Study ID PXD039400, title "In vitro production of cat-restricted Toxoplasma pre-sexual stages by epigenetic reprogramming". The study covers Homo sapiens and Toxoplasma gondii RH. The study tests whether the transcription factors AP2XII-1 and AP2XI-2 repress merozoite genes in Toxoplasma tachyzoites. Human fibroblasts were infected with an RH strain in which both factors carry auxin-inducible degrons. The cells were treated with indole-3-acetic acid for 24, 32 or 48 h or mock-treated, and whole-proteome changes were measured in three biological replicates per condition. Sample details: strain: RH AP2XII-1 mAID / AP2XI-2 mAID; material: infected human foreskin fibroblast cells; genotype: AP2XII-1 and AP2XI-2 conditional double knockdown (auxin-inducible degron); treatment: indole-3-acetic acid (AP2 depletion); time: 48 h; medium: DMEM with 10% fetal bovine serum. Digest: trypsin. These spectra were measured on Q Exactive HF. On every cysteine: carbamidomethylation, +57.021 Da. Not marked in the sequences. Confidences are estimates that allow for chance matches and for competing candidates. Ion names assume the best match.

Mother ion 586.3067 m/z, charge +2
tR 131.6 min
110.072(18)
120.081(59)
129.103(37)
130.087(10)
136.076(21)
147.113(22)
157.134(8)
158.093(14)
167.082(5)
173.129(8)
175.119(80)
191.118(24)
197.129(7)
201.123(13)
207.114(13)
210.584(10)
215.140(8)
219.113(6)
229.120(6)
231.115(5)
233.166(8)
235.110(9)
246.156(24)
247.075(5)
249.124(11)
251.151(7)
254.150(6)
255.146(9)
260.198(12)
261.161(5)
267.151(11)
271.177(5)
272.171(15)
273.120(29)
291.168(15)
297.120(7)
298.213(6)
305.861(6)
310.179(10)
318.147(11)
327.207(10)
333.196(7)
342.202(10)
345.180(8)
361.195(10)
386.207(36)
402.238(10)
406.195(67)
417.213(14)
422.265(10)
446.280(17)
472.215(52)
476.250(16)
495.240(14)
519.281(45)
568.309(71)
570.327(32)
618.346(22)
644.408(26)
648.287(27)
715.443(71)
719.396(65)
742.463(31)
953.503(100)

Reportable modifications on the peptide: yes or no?
Yes, modified as follows: deamidation on N8.

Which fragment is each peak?
y1 at 147.113 | y3 at 291.168 | y4 at 406.195 | y5 at 519.281 | y6 at 618.346 | y7 at 719.396 | y9 at 953.503 | b2 at 219.113 | y1-H2O at 129.103 | y1-NH3 at 130.087 | a2 at 191.118 | F immonium at 120.081

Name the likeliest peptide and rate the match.
1. AFSFTVLN(deam)GSK 99%

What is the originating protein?
Endonuclease/exonuclease/phosphatase domain-containing protein (BN1205_014710, A0A0F7UTP3, Toxoplasma gondii), residues 414 to 424.

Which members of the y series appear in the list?
y1, y3, y4, y5, y6, y7 and y9.

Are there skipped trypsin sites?
No site was missed.

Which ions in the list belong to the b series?
b2.